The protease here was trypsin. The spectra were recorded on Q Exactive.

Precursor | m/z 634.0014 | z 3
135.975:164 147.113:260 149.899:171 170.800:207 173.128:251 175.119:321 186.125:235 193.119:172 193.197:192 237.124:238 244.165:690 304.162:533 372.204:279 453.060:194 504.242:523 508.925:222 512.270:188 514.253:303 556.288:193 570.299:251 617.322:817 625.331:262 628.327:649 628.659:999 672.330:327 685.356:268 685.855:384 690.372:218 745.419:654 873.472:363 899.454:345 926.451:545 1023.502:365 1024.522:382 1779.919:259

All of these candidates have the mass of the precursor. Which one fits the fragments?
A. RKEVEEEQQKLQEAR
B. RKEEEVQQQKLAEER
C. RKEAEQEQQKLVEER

B, peptide RKEEEVQQQKLAEER. In terms of matched b and y ions, the counts are 1 for A, 9 for B and 3 for C.

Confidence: almost certain
Interpreted peaks: y1 at 175.119, y2 at 304.162, y4 at 504.242, b8²⁺ at 514.253, y9-H2O²⁺ at 556.288, y5 at 617.322, precursor-NH3³⁺ at 628.327, precursor-NH3³⁺ iso1 at 628.659, b5 at 672.330, b11-NH3²⁺ at 690.372, y6 at 745.419, y7 at 873.472, b7 at 899.454